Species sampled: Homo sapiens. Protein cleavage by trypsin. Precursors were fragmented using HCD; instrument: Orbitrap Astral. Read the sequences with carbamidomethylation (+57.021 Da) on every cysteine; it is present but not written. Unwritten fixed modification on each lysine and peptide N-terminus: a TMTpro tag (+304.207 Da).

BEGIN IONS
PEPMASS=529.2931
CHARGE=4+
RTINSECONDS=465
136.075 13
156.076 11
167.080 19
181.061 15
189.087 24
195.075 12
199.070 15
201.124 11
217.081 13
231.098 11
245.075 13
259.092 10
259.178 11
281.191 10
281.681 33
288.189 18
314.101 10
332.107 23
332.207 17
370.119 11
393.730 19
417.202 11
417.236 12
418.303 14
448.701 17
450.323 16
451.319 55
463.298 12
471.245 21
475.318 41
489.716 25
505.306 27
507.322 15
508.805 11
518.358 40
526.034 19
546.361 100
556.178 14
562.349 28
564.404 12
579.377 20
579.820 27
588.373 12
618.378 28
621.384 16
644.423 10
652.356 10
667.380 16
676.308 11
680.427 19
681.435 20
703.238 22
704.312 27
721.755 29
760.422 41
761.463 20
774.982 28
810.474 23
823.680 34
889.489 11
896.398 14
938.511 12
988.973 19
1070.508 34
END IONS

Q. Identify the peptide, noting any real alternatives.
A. LGAVDESLSEETQK [secure]

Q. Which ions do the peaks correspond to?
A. y1 451.32, y2 579.38, y3 680.43, y5 938.51, b1 418.30, b2 475.32, b3 546.36, b6 889.49, y2-NH3 562.35, y2-NH3++ 281.68, y3-NH3++ 332.21, a3 518.36, DES-H2O internal 314.10, DES internal 332.11

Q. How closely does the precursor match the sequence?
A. By calculation the m/z is 529.2923, which means an error of +1.6 ppm.

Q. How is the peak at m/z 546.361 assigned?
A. m/z 546.361 is b3: the first 3 residues (LGA), charge 1+.

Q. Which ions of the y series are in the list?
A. y1, y2, y3 and y5.